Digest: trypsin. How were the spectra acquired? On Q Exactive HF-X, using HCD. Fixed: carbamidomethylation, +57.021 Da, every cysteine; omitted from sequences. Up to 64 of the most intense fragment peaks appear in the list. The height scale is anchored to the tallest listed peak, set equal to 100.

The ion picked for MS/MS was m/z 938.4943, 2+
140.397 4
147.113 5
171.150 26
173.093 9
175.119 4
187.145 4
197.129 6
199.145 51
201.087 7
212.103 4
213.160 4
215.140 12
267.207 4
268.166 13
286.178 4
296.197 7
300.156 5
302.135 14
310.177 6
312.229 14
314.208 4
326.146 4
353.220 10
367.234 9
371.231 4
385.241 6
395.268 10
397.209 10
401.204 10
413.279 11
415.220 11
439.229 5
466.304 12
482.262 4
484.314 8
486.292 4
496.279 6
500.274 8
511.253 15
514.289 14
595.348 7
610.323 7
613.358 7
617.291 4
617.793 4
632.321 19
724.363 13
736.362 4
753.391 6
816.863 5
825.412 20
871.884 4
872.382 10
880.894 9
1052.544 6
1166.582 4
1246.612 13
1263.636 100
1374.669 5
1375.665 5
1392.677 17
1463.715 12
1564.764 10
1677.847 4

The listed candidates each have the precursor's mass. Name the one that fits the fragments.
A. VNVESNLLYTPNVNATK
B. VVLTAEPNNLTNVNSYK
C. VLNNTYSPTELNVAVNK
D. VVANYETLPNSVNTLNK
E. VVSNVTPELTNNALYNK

B = VVLTAEPNNLTNVNSYK. b and y ions with a match: 1 for A, 20 for B, 2 for C, 3 for D and 4 for E.

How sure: very high
Peak assignments: y11 1263.636, b2 199.145, a2 171.150, y7 825.412, y11(2+) 632.321, y12 1392.677, y4 511.253, b3 312.229, int(TAE) 302.135, y6 724.363, int(LTA-18) 268.166, y11-17 1246.612, y13 1463.715, b5-18 466.304, int(LT) 215.140, int(LTAE) 415.220, b4 413.279, y3 397.209, b4-18 395.268, y14 1564.764, int(TA) 173.093, b5 484.314, b6 613.358, int(VLT-18) 296.197, int(AE) 201.087, b6-18 595.348, y5 610.323, int(LT-18) 197.129, y2 310.177, y9 1052.544, y12-18 13C 1375.665, y1 147.113, y12-18 1374.669, int(PNNL) 439.229, y10 1166.582, int(PNN) 326.146, int(VLT) 314.208, y15 1677.847, int(LT-28) 187.145, int(PN) 212.103, int(LTA) 286.178, int(VL) 213.160